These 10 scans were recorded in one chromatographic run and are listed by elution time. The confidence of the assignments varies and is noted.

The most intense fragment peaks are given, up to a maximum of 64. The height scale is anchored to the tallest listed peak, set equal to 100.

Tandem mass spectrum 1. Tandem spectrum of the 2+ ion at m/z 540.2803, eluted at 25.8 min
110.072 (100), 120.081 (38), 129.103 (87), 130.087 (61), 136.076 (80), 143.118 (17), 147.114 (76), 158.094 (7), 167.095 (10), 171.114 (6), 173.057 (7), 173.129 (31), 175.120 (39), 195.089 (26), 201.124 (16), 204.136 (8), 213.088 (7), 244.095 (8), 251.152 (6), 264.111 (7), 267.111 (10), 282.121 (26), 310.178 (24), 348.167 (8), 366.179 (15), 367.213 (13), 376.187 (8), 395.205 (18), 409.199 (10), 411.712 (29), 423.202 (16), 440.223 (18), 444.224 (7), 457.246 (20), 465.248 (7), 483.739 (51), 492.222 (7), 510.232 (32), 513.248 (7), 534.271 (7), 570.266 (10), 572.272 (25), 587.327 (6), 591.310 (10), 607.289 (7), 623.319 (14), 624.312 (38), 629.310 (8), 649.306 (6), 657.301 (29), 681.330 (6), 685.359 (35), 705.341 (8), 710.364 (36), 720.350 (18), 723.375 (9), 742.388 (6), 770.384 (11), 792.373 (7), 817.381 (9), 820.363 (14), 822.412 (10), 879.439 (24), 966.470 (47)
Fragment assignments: 147.114 = y1 +K; 310.178 = y2 +Y; 457.246 = y3 +F; 572.272 = y4 +D; 685.359 = y5 +L; 822.412 = y6 +H; 411.712 = y6^2+; 879.439 = y7 +G; 440.223 = y7^2+; 966.470 = y8 +S; 483.739 = y8^2+; 201.124 = b2 +IS; 395.205 = b4 +GH; 623.319 = b6 +LD; 770.384 = b7 +F; 129.103 = y1-H2O; 130.087 = y1-NH3; 173.129 = a2; 367.213 = a4; 742.388 = a7; 167.095 = internal GH-CO; 195.089 = internal GH; 251.152 = internal HL; 264.111 = internal SGH-H2O; 282.121 = internal SGH; 366.179 = internal HLD; 376.187 = internal LDF; 423.202 = internal GHLD; 513.248 = internal HLDF; 110.072 = imm. H; 120.081 = imm. F; 136.076 = imm. Y
First choice: ISGHLDFYK
Chance of being right: 0.90
Other candidates: ISGHIDFYK (0.10)
I/L variants: identical fragment masses.

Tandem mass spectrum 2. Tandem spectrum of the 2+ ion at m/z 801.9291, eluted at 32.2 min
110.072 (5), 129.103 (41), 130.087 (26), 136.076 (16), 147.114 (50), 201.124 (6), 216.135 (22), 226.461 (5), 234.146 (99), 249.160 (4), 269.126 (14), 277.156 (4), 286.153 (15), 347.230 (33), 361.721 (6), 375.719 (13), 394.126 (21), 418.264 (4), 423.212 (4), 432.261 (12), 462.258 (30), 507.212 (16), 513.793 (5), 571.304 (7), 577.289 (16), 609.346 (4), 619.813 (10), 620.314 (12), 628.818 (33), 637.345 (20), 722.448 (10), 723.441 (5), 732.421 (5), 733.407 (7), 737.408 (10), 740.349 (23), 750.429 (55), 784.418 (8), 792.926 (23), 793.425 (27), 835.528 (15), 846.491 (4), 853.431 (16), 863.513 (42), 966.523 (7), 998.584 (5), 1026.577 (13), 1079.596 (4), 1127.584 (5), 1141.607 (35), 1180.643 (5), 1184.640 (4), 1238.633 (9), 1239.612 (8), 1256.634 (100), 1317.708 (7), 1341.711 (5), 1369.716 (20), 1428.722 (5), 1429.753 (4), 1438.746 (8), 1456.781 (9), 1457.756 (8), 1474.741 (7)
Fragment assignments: 147.114 = y1 +K; 234.146 = y2 +S; 347.230 = y3 +L; 462.258 = y4 +D; 577.289 = y5 +D; 740.349 = y6 +Y; 853.431 = y7 +I; 966.523 = y8 +I; 1079.596 = y9 +L; 1180.643 = y10 +T; 1317.708 = y11 +H; 737.408 = y12^2+ +R; 286.153 = b2 +ER; 423.212 = b3 +H; 637.345 = b5 +TL; 750.429 = b6 +I; 375.719 = b6^2+; 863.513 = b7 +I; 432.261 = b7^2+; 1026.577 = b8 +Y; 513.793 = b8^2+; 1141.607 = b9 +D; 571.304 = b9^2+; 1256.634 = b10 +D; 628.818 = b10^2+; 1369.716 = b11 +L; 129.103 = y1-H2O; 130.087 = y1-NH3; 216.135 = y2-H2O; 1456.781 = y12-NH3; 269.126 = b2-NH3; 620.314 = b5-NH3; 732.421 = b6-H2O; 733.407 = b6-NH3; 846.491 = b7-NH3; 1238.633 = b10-H2O; 1239.612 = b10-NH3; 619.813 = b10-H2O^2+; 1438.746 = b12-H2O; 609.346 = a5; 998.584 = a8; 792.926 = parent-H2O^2+; 793.425 = parent-NH3^2+; 201.124 = internal LS; 249.160 = internal IY-CO; 277.156 = internal IY; 394.126 = internal YDD; 507.212 = internal IYDD; 110.072 = imm. H; 136.076 = imm. Y
First choice: ERHTLIIYDDLSK
Chance of being right: 0.99

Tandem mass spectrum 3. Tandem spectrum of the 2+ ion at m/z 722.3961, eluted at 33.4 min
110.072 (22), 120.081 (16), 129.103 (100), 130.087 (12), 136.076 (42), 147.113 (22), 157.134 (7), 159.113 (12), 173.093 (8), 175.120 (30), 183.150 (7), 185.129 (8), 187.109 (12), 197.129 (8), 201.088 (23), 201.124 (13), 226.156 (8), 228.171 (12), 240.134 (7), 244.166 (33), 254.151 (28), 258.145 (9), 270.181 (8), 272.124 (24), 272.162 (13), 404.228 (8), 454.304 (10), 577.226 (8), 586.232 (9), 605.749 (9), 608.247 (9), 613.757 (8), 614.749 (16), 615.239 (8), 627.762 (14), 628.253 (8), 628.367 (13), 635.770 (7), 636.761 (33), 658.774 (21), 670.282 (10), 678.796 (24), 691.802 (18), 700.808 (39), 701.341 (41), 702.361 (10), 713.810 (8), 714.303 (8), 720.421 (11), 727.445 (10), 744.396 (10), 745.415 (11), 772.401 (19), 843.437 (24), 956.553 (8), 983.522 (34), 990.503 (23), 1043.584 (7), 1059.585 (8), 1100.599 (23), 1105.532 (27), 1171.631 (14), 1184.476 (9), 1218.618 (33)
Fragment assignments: 147.113 = y1 +K; 244.166 = y2 +P; 454.304 = y4 +PL; 628.367 = y6 +SS; 727.445 = y7 +V; 956.553 = y9 +TQ; 1043.584 = y10 +S; 1100.599 = y11 +G; 1171.631 = y12 +A; 272.162 = b3 +ASL; 129.103 = y1-H2O; 130.087 = y1-NH3; 226.156 = y2-H2O; 254.151 = b3-H2O
First choice: ASLAGSTQVSSPLPK with an M+1 precursor
Chance of being right: 0.90

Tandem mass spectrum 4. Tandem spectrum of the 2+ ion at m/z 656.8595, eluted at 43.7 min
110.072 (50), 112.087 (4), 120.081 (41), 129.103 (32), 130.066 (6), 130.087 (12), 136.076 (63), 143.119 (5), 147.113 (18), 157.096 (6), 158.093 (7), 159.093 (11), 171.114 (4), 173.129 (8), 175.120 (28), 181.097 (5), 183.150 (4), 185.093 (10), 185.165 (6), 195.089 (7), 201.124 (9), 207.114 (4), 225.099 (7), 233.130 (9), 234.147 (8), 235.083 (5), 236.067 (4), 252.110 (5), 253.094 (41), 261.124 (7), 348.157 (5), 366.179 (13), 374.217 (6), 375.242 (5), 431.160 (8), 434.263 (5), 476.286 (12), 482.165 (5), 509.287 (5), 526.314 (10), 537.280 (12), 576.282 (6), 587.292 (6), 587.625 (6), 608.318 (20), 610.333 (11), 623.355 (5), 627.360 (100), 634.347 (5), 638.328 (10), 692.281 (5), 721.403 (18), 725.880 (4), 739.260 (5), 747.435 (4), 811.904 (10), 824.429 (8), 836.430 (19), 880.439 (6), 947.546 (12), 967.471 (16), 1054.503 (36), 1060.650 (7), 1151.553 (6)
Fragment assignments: 147.113 = y1 +K; 234.147 = y2 +S; 434.263 = y4 +SL; 634.347 = y6 +AE; 747.435 = y7 +L; 374.217 = y7^2+; 947.546 = y9 +SL; 253.094 = b2 +DH; 366.179 = b3 +L; 129.103 = y1-H2O; 130.087 = y1-NH3; 235.083 = b2-H2O; 225.099 = a2; 110.072 = imm. H
First choice: DHLSLLAESLSK
Chance of being right: 0.99
Further peaks fit a co-eluting peptide: YPSMDLAYAAGR, charge 2, m/z 657.81; its peaks: 175.120 = y1; 261.124 = b2; 348.157 = b3; 537.280 = y5; 608.318 = y6; 721.403 = y7; 836.430 = y8; 967.471 = y9; 1054.503 = y10; 1151.553 = y11

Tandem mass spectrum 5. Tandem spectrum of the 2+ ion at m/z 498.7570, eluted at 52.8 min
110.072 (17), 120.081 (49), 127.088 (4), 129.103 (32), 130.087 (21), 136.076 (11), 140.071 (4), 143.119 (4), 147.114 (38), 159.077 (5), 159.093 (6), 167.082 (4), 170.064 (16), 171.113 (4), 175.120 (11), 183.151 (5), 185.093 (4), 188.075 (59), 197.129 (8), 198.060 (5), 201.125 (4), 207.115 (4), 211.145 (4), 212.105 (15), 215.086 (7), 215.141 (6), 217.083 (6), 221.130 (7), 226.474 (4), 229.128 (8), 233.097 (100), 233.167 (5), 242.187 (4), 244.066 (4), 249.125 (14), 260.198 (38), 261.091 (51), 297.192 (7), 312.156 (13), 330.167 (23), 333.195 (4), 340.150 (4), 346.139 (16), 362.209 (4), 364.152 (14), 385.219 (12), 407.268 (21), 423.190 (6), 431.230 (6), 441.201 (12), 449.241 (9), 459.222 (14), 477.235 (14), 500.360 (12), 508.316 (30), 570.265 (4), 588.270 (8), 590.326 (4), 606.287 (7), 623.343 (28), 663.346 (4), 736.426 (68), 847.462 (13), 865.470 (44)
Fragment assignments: 147.114 = y1 +K; 260.198 = y2 +L; 407.268 = y3 +F; 508.316 = y4 +T; 623.343 = y5 +D; 736.426 = y6 +L; 865.470 = y7 +E; 261.091 = b2 +ME; 129.103 = y1-H2O; 130.087 = y1-NH3; 242.187 = y2-H2O; 847.462 = y7-H2O; 233.097 = a2; 217.083 = internal DT; 221.130 = internal TF-CO; 249.125 = internal TF; 312.156 = internal LDT-H2O; 330.167 = internal LDT; 346.139 = internal DTF-H2O; 362.209 = internal TFL; 364.152 = internal DTF; 477.235 = internal LDTF; 120.081 = imm. F
First choice: MELDTFLK
Chance of being right: 0.99

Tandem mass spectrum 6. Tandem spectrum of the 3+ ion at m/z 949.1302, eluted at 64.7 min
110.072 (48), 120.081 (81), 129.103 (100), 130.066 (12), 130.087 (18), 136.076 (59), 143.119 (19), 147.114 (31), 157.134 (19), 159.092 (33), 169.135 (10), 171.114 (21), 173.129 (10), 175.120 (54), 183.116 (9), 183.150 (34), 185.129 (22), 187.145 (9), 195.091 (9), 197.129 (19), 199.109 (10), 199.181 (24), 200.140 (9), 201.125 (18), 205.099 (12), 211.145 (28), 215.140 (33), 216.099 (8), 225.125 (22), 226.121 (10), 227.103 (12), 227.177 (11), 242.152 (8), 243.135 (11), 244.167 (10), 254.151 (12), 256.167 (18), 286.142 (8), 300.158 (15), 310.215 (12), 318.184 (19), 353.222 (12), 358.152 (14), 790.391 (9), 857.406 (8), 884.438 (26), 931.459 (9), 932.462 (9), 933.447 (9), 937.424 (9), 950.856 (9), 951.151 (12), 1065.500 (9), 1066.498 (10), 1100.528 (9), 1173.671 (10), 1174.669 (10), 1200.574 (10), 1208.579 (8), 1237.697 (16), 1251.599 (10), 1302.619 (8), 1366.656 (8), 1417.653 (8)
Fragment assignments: 147.114 = y1 +K; 937.424 = y8; 1065.500 = y19^2+; 205.099 = b2 +FG; 318.184 = b3 +I; 1366.656 = b13; 129.103 = y1-H2O; 130.087 = y1-NH3; 200.140 = y2-H2O; 201.125 = y2-NH3; 216.099 = internal SGA; 286.142 = internal IGD; 110.072 = imm. H; 120.081 = imm. F; 136.076 = imm. Y
First choice: FGIIGDLGQTYNSLSTLQHYM[+15.9949]QSGAK
Chance of being right: 0.60
Other candidates: other (0.40)

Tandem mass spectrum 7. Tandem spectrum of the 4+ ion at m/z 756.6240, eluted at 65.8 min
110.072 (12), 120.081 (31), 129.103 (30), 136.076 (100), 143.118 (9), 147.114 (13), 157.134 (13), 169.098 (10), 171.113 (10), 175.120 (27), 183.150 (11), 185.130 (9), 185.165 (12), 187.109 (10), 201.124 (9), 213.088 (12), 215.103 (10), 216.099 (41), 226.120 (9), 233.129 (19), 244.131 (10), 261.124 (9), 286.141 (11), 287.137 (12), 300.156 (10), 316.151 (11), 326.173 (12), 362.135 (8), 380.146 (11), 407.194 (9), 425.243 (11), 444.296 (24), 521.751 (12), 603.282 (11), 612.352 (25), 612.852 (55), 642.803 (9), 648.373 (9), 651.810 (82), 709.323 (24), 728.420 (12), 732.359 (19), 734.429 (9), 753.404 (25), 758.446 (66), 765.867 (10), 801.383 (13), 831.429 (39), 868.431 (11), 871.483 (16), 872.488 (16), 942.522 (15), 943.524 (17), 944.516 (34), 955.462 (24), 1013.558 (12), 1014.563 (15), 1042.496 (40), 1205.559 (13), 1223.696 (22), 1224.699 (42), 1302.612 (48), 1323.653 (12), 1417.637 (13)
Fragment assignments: 175.120 = y1 +R; 444.296 = y4 +GIV; 753.404 = y7 +GHD; 868.431 = y8 +D; 955.462 = y9 +S; 1042.496 = y10 +S; 521.751 = y10^2+; 1205.559 = y11 +Y; 603.282 = y11^2+; 1302.612 = y12 +P; 651.810 = y12^2+; 1417.637 = y13 +D; 709.323 = y13^2+; 765.867 = y14^2+ +L; 801.383 = y15^2+ +A; 244.131 = b2 +DK; 407.194 = b3 +Y; 732.359 = b6 +PDL; 831.429 = b7 +V; 944.516 = b8 +I; 1323.653 = b11 +YTD; 642.803 = y12-H2O^2+; 226.120 = b2-H2O; 143.118 = internal VA-CO; 157.134 = internal AL-CO; 171.113 = internal VA; 185.130 = internal AL; 187.109 = internal DV-CO; 213.088 = internal PD; 215.103 = internal DV; 233.129 = internal YP-CO; 261.124 = internal YP; 286.141 = internal DVA; 300.156 = internal ALD; 316.151 = internal TDV; 326.173 = internal PDL; 362.135 = internal YTD-H2O; 380.146 = internal YTD; 425.243 = internal PDLV; 110.072 = imm. H; 136.076 = imm. Y
First choice: DKYPDLVIYTDVALDPYSSDGHDGIVR
Chance of being right: 0.70
Other candidates: DKYPDIVIYTDVALDPYSSDGHDGIVR (0.30)
I/L variants: identical fragment masses.

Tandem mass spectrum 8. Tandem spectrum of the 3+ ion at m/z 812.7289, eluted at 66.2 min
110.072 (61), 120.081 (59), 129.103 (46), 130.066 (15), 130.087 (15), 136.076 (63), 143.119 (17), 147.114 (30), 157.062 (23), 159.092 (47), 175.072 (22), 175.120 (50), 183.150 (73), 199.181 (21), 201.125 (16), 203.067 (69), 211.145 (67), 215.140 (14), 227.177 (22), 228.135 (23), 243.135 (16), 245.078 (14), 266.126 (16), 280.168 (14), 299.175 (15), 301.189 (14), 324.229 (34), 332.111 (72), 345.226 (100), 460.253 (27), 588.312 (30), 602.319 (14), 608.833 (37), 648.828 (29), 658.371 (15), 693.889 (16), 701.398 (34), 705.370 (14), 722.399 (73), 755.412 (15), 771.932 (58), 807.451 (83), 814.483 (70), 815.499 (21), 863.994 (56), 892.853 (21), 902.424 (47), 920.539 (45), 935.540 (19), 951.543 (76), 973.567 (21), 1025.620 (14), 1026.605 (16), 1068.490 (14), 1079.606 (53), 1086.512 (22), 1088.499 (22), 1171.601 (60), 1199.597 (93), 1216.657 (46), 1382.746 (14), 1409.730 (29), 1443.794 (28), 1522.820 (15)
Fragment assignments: 147.114 = y1 +K; 301.189 = y3 +GP; 902.424 = y9; 1088.499 = y10 +W; 1068.490 = b18^2+; 129.103 = y1-H2O; 130.087 = y1-NH3; 299.175 = y6-H2O^2+; 136.076 = imm. Y; 159.092 = imm. W
First choice: KLDELILYDNMWDDGNSLGPK
Chance of being right: 0.60
Other candidates: other (0.40)

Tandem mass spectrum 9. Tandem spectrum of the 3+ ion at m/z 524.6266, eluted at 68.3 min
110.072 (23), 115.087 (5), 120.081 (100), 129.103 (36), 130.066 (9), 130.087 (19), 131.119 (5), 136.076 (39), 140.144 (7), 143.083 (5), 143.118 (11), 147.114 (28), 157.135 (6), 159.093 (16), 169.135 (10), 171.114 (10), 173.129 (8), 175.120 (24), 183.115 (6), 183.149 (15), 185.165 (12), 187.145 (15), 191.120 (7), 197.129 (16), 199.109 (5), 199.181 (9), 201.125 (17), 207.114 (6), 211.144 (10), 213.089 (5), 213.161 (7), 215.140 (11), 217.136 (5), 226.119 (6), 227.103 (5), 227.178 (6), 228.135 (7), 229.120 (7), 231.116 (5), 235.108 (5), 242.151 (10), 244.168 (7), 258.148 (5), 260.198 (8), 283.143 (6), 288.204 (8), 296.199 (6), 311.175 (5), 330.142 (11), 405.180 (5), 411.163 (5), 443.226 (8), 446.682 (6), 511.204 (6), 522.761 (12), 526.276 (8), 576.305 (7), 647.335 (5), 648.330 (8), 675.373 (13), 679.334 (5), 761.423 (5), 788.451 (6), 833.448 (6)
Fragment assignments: 147.114 = y1 +K; 576.305 = y5; 675.373 = y6 +V; 788.451 = y7 +L; 330.142 = b3 +SNQ; 443.226 = b4 +L; 129.103 = y1-H2O; 130.087 = y1-NH3; 258.148 = y2-H2O; 130.066 = y2-NH3^2+
First choice: SNQLIEVLVNSVEK
Chance of being right: 0.90

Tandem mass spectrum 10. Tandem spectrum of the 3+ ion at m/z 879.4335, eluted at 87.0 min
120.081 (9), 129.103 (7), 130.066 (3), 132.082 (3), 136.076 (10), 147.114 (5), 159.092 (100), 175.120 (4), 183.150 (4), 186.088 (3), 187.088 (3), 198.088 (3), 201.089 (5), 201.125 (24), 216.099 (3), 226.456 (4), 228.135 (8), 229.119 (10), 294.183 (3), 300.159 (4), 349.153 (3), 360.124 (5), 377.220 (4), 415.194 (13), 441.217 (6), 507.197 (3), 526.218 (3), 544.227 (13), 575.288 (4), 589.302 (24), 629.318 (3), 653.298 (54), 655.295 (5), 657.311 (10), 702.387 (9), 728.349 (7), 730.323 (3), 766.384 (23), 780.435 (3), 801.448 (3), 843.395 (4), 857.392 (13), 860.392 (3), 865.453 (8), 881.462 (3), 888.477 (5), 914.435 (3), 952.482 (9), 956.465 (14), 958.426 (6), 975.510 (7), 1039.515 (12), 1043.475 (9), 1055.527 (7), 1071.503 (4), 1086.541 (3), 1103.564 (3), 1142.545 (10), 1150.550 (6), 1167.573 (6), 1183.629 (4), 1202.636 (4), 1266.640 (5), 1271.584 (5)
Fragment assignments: 147.114 = y1 +K; 294.183 = y2 +F; 441.217 = y3 +M[+15.9949]; 653.298 = y5 +PD; 766.384 = y6 +L; 865.453 = y7 +V; 952.482 = y8 +S; 1039.515 = y9 +S; 1167.573 = y10 +Q; 1266.640 = y11 +V; 229.119 = b2 +DI; 415.194 = b3 +W; 958.426 = b8; 1071.503 = b9 +I; 1142.545 = b10 +A; 1271.584 = b11 +E; 129.103 = y1-H2O; 377.220 = y3-CH4SO; 589.302 = y5-CH4SO; 702.387 = y6-CH4SO; 1150.550 = y10-NH3; 575.288 = y10-H2O^2+; 201.125 = a2; 198.088 = internal QS-H2O; 201.089 = internal AE; 216.099 = internal QS; 228.135 = internal VQ; 300.159 = internal AEV; 360.124 = internal PDM[+15.9949]; 544.227 = internal PSTEE; 657.311 = internal PSTEEI; 120.081 = imm. F; 159.092 = imm. W
First choice: DIWPSTEEIAEVVQSSVLPDM[+15.9949]FK
Chance of being right: 0.99

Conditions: Proteolytic enzyme: trypsin. Frag. method: HCD.